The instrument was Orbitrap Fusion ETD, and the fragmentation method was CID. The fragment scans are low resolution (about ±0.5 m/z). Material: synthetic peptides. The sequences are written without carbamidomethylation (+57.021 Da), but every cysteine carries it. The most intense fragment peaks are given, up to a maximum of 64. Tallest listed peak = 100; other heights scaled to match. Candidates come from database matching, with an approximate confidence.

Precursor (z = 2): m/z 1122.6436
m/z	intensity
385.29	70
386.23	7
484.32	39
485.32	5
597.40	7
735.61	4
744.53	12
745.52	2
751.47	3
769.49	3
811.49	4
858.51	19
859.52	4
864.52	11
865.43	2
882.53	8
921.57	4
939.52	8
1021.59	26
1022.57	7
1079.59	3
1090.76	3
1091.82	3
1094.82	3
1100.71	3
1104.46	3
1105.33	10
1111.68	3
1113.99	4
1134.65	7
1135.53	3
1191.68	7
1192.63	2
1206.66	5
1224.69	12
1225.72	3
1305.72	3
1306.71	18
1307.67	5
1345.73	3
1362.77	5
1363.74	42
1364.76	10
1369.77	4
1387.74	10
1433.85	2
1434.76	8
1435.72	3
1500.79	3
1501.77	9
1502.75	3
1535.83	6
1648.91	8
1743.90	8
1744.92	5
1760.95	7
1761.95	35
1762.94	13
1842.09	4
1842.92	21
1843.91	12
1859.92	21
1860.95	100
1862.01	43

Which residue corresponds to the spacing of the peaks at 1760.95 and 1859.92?
The difference is 98.97, which corresponds to valine (V), residue mass 99.07.

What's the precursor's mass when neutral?
From (m/z − 1.00728) × 2 we get 2243.273 Da.

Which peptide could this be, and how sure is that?
LIIVAAETAGNGLYNFIVPLR
Posterior probability: 99%
Other contenders: none in contention

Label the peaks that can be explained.
ion	m/z
y3 +PLR	385.29
y4 +V	484.32
y5 +I	597.40
y6 +F	744.53
y7 +N	858.51
y8 +Y	1021.59
y9 +L	1134.65
y10 +G	1191.68
y11 +N	1305.72
y12 +G	1362.77
y13 +A	1433.85
b8	811.49
b9 +A	882.53
b10 +G	939.52
b15	1500.79
b17 +FI	1760.95
b18 +V	1859.92
y12-NH3	1345.73
b9-H2O	864.52
b10-H2O	921.57
b13-NH3	1206.66
b14-NH3	1369.77
b17-NH3	1743.90
b18-H2O	1842.09
b18-NH3	1842.92
y3 13C	386.23
y4 13C	485.32
y6 13C	745.52
y7 13C	859.52
b9-H2O 13C	865.43
y8 13C	1022.57
y9 13C	1135.53
y10 13C	1192.63
b17-NH3 13C	1744.92
b18-NH3 13C	1843.91

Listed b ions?
b8, b9, b10, b15, b17 and b18.

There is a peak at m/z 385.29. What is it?
Identity of m/z 385.29: y3 - the last 3 residues (PLR), charge 1+.

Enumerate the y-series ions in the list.
y3, y4, y5, y6, y7, y8, y9, y10, y11, y12 and y13.